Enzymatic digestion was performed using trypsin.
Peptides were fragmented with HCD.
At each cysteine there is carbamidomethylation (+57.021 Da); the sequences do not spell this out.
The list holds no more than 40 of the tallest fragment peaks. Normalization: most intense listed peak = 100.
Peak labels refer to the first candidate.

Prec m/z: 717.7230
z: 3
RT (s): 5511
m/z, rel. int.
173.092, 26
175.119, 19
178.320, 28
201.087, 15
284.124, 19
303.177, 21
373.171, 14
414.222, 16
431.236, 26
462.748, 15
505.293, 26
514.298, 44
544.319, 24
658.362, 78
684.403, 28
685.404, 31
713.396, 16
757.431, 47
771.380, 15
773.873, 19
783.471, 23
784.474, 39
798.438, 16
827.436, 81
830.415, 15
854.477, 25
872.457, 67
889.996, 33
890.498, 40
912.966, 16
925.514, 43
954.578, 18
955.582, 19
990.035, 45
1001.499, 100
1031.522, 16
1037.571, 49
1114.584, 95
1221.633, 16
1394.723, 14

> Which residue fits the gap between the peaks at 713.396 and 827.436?
The gap is 114.040, which matches asparagine (N), residue mass 114.043.

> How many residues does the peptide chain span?
20 residues.

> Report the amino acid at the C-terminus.
R = arginine.

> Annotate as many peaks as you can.
175.119 -> y1 | 303.177 -> y3 | 431.236 -> y4 | 544.319 -> y5 | 658.362 -> y6 | 757.431 -> y7 | 872.457 -> y8 | 1001.499 -> y9 | 1114.584 -> y10 | 854.477 -> y15++ | 889.996 -> y16++ | 925.514 -> y17++ | 990.035 -> y18++ | 173.092 -> b2 | 373.171 -> b4 | 713.396 -> b7 | 827.436 -> b8 | 414.222 -> b8++ | 462.748 -> b9++ | 1037.571 -> b10 | 1394.723 -> b13 | 284.124 -> b3-H2O | 201.087 -> internal EA | 890.498 -> y16++ isotope

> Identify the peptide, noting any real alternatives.
ATEAAIRNPLLEDVNLQGAR
Probability correct: 0.99

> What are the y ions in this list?
y1, y3, y4, y5, y6, y7, y8, y9, y10, y15, y16, y17 and y18.

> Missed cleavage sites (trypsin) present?
It contains 1, located after R7.

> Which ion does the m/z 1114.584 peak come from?
m/z 1114.584 is assigned as y10, that is, the last 10 residues (LEDVNLQGAR), charge 1+.

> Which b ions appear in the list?
b2, b4, b7, b8, b9, b10 and b13.